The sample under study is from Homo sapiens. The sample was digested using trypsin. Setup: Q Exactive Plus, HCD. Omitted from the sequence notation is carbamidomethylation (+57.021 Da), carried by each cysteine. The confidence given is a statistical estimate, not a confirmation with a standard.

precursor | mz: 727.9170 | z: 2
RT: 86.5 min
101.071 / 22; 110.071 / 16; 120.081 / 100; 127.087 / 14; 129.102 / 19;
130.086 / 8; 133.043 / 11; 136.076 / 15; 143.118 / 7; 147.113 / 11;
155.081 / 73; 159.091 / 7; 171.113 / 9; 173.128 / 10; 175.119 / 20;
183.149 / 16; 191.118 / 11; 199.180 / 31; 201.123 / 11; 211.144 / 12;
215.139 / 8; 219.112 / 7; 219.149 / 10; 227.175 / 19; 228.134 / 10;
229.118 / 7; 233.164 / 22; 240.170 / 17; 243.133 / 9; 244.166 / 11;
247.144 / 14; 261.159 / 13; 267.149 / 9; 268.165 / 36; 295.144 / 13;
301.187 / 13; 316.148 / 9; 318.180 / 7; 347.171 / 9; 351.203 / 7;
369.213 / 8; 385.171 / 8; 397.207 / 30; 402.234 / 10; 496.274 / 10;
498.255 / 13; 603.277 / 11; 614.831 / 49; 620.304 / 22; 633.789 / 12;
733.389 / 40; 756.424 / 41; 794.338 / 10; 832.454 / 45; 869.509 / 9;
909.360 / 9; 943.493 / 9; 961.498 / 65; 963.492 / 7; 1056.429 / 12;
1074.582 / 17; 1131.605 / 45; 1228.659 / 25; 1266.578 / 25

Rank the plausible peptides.
LLPGIEVLW[Dioxidation]TGPK
ID confidence: probable, 90%

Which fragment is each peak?
y1 147.113
y2 244.166
y3 301.187
y4 402.234
y5 620.304
y6 733.389
y7 832.454
y8 961.498
y9 1074.582
y10 1131.605
y11 1228.659
y11^2 614.831
b2 227.175
y1-18 129.102
y1-17 130.086
y5-17 603.277
y8-18 943.493
a2 199.180
int. LPG 268.165
int. PGIE 397.207
int. PGIEV 496.274
W immonium 159.091

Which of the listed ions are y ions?
y1, y2, y3, y4, y5, y6, y7, y8, y9, y10 and y11.

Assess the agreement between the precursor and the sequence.
The calculated m/z comes out at 727.9163, for an error of +0.9 ppm.